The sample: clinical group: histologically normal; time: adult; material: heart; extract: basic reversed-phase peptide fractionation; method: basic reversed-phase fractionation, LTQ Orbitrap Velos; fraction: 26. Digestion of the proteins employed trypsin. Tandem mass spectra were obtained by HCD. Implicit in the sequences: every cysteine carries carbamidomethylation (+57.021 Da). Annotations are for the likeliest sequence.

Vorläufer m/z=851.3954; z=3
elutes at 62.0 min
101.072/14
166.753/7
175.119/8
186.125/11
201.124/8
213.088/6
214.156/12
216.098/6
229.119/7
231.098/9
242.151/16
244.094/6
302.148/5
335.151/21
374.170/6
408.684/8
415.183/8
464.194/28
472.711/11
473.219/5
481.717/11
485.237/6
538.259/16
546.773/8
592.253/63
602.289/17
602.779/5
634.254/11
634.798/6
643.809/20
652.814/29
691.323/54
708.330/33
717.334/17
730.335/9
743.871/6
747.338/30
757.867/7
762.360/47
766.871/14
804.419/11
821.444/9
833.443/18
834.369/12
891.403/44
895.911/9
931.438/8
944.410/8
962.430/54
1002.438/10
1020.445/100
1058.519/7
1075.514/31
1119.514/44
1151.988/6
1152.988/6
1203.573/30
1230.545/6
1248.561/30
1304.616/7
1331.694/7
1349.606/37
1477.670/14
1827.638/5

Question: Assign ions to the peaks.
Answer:
* 101.07 = Imm-Q
* 175.12 = y1
* 201.12 = internal DL-CO
* 214.16 = internal QL-CO
* 216.10 = internal QS
* 229.12 = internal DL
* 242.15 = internal QL
* 335.15 = y2
* 374.17 = b6++
* 464.19 = y3
* 592.25 = y4
* 634.25 = b5
* 643.81 = b11-H2O++
* 652.81 = b11++
* 691.32 = y5
* 708.33 = b12-H2O++
* 717.33 = b12++
* 747.34 = b6
* 757.87 = b13-H2O++
* 762.36 = y6
* 766.87 = b13++
* 891.40 = y7
* 895.91 = b15++
* 931.44 = b16++
* 1002.44 = y8-H2O
* 1020.45 = y8
* 1119.51 = y9
* 1230.55 = y10-H2O
* 1248.56 = y10
* 1304.62 = b11

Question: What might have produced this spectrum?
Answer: (+43.01)-KMESDLTQLQSEVEEAVQECR
Match confidence: 99%
Also possible: none

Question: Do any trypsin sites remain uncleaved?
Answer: 1 left uncut: after K1.

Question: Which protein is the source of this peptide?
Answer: Myosin-6 (MYH6, P13533), residues 1731 to 1751.

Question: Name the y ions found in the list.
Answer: y1, y2, y3, y4, y5, y6, y7, y8, y9 and y10.